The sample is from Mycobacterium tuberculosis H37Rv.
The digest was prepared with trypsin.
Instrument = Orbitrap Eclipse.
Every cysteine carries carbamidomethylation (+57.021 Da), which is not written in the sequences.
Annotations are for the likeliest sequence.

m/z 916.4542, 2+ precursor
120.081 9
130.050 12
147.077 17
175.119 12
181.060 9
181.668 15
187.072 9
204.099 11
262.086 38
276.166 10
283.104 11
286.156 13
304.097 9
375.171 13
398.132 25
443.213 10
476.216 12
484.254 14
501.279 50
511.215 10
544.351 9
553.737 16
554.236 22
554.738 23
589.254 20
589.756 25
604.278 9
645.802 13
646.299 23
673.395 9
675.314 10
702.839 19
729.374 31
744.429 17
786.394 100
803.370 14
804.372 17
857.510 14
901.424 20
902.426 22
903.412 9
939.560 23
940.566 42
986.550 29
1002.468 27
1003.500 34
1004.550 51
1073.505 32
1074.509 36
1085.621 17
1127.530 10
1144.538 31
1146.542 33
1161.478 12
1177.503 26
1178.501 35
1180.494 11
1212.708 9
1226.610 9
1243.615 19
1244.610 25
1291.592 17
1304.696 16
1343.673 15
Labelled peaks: y1 = 175.119 | y7 = 857.510 | y8 = 986.550 | y9 = 1085.621 | b2 = 187.072 | b10 = 1161.478 | b3-H2O = 283.104
Likeliest peptide: EGNEPYGVEWTKPVAR
Confidence in the match: good
Other possibilities: none found
Modified residues: none | Molecular formula: C82H122N22O26 | Matched intensity: 8% | Bond coverage: 6 of 15 | Observed mass: 1830.894 Da
Probably co-isolated: NM[Oxidation]ITGAAQMDGAILVVAATDGPMPQTR (3+, m/z 915.78): b2 = 262.086 | y2 = 276.166 | b3 = 375.171 | y4 = 501.279 | b6 = 604.278 | b7 = 675.314 | y6 = 729.374 | y7 = 786.394 | y8 = 901.424 | y9 = 1002.468 | y10 = 1073.505 | b12 = 1177.503 | y12 = 1243.615